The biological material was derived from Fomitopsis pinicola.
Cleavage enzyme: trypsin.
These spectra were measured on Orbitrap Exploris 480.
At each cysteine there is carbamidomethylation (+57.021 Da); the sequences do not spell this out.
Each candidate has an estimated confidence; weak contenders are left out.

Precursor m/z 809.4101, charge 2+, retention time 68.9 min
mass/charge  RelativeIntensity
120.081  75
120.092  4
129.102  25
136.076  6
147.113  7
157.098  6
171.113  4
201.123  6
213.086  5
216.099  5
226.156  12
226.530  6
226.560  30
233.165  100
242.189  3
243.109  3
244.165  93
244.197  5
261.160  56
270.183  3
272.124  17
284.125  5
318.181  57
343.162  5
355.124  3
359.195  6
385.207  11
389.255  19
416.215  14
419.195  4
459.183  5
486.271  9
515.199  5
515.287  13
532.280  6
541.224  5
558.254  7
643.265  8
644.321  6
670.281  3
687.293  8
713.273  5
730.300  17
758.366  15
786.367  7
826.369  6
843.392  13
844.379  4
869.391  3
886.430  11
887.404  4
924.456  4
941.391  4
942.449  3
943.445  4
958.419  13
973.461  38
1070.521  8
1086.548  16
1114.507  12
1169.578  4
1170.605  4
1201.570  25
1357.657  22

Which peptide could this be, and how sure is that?
FLGVDLSQNEVGDPK
ID confidence: 0.99

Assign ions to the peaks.
147.113 y1; 244.165 y2; 359.195 y3; 416.215 y4; 515.287 y5; 644.321 y6; 758.366 y7; 886.430 y8; 973.461 y9; 1086.548 y10; 1201.570 y11; 1357.657 y13; 261.160 b2; 318.181 b3; 532.280 b5; 129.102 y1-H2O; 226.156 y2-H2O; 869.391 y8-NH3; 233.165 a2; 157.098 GV internal; 171.113 LG internal; 201.123 LS internal; 213.086 DP internal; 216.099 SQ internal; 243.109 QN internal; 270.183 LGV internal; 272.124 GVD internal; 343.162 NEV internal; 385.207 LGVD internal; 459.183 SQNE internal; 120.081 imm F

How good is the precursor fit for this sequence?
m/z (calc) = 809.4096; error = +0.6 ppm.